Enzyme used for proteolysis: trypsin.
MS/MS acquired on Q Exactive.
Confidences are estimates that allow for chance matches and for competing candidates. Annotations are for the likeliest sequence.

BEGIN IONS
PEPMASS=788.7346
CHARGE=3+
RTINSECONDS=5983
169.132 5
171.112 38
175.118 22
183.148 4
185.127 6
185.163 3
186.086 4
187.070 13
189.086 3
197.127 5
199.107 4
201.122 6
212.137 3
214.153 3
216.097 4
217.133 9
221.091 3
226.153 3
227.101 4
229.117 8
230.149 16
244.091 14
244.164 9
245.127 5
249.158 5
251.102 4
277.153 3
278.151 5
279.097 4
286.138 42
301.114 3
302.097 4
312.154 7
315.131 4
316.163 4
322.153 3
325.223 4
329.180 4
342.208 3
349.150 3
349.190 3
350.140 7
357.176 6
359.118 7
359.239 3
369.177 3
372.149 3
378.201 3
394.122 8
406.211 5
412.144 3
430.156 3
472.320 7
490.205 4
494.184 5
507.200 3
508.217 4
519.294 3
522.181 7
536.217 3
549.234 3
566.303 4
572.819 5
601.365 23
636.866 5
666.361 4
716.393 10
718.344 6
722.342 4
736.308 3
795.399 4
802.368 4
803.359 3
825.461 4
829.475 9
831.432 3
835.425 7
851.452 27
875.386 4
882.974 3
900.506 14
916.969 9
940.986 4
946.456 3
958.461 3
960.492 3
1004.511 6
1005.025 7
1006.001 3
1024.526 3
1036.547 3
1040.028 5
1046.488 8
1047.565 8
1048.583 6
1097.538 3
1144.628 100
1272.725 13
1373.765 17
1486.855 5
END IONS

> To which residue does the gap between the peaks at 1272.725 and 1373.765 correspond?
Delta = 101.040; match: threonine (T) (residue mass 101.048).

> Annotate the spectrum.
y(1) (175.12) | y(3) (359.24) | y(4) (472.32) | y(5) (601.37) | y(6) (716.39) | y(7) (829.48) | y(8) (900.51) | y(9) (1047.57) | y(10) (1144.63) | y(10)^2+ (572.82) | y(11) (1272.73) | y(11)^2+ (636.87) | y(12) (1373.77) | y(13) (1486.86) | y(14)^2+ (825.46) | y(15)^2+ (882.97) | y(18)^2+ (1004.51) | y(19)^2+ (1040.03) | y(20)^2+ (1097.54) | b(2) (171.11) | b(3) (286.14) | b(4) (357.18) | y(3)-17 (342.21) | a(4) (329.18) | internal-AI (185.13) | internal-DA (187.07) | internal-LD-28 (201.12) | internal-TK-18 (212.14) | internal-PF-28 (217.13) | internal-KP (226.15) | internal-LD (229.12) | internal-TK (230.15) | internal-DAG (244.09) | internal-PF (245.13) | internal-YL-28 (249.16) | internal-DY-28 (251.10) | internal-YL (277.15) | internal-DY (279.10) | internal-ADD (302.10) | internal-DAGA (315.13) | internal-PFA (316.16) | internal-GADD (359.12) | internal-YLT (378.20) | internal-DDY (394.12)

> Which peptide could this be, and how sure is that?
GLDAGADDYLTKPFAIDELLAR
Confidence: 99%
Close rivals: nothing close

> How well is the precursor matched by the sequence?
Calc. m/z 788.7409, error -8.0 ppm.

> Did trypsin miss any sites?
None present.

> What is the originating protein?
DNA-binding response regulator in two-component regulatory system with CusS (cusR, A0A0K2G6T7), residues 90 to 111.